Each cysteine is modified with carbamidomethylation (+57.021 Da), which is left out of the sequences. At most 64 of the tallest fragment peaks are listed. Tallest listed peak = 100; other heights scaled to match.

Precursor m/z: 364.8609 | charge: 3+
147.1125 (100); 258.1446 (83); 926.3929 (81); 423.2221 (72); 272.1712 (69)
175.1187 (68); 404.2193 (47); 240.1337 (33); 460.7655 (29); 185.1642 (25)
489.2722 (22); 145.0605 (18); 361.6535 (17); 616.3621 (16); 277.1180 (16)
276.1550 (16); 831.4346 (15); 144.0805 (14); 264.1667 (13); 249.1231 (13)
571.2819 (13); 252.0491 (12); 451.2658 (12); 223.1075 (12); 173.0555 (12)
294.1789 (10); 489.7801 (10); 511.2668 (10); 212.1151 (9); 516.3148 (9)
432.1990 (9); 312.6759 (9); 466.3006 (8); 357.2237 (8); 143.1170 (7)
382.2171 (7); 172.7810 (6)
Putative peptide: DGIREVFEK (almost certain, 99%)
Modifications: none; Precursor error: -0.2 ppm; Share of listed intensity explained: 48%; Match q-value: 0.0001; Protein: Ras-like GTP-binding protein rhoA (rho-1, Q22038); Observed mass: 1091.561 Da; Order not shown by the fragments: R4-E5
Fragment assignments:
147.1125 (100) y(1); 258.1446 (83) a(3); 926.3929 (81) ?; 423.2221 (72) y(3); 272.1712 (69) ?
175.1187 (68) ?; 404.2193 (47) y(6)(2+); 240.1337 (33) ?; 460.7655 (29) y(7)(2+); 185.1642 (25) ?
489.2722 (22) y(8)(2+); 145.0605 (18) a(2); 361.6535 (17) ?; 616.3621 (16) ?; 277.1180 (16) internal FE
276.1550 (16) y(2); 831.4346 (15) ?; 144.0805 (14) ?; 264.1667 (13) ?; 249.1231 (13) internal FE-CO
571.2819 (13) b(5); 252.0491 (12) ?; 451.2658 (12) ?; 223.1075 (12) ?; 173.0555 (12) b(2)
294.1789 (10) ?; 489.7801 (10) ?; 511.2668 (10) ?; 212.1151 (9) y(3)(2+); 516.3148 (9) ?
432.1990 (9) ?; 312.6759 (9) ?; 466.3006 (8) ?; 357.2237 (8) ?; 143.1170 (7) ?
382.2171 (7) ?; 172.7810 (6) ?

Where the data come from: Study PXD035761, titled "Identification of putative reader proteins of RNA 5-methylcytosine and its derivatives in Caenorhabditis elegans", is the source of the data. Sample origin: Caenorhabditis elegans. Conditions of this sample: material: whole worm lysate, RNA bait pulldown; time: gravid adult; medium: NGM plates with E. coli HB101. Proteolytic enzyme: trypsin. Acquisition instrument: Q Exactive. Processing: isotope clusters collapsed and converted to charge 1; other peaks left as measured.